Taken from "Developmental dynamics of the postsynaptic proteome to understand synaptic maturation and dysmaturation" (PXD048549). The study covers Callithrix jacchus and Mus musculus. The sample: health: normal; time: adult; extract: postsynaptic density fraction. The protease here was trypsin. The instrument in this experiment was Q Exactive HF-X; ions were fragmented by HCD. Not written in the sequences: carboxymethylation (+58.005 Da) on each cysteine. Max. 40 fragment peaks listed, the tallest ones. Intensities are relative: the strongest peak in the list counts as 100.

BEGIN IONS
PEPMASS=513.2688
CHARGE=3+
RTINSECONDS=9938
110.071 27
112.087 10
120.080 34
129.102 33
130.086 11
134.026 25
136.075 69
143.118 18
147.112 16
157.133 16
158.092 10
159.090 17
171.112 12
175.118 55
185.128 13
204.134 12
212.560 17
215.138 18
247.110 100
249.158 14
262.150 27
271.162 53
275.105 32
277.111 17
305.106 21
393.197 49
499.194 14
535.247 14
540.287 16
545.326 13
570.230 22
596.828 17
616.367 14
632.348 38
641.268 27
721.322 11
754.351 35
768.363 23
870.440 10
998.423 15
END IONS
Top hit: CLALATHDNPLRR (0.90)
PTMs: only the fixed ones | Calculated mass: 1536.7831 Da | Share of listed intensity explained: 36% | Bond coverage: 5 of 12 | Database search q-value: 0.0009 | Protein: Calcium-transporting ATPase (ATP2A2, U3FYJ0) | Residues: 560-572 | Order taken from the database: C1-L2, A5-H7, D8-R12
Peak annotations: 247.11 -> a2 | 175.12 -> y1 | 632.35 -> y11²⁺ | 275.11 -> b2 | 110.07 -> imm. H | 134.03 -> a1 | 768.36 -> b7 | 596.83 -> y10²⁺ | 540.29 -> y9²⁺ | 158.09 -> y1-NH3 | 112.09 -> imm. R-NH3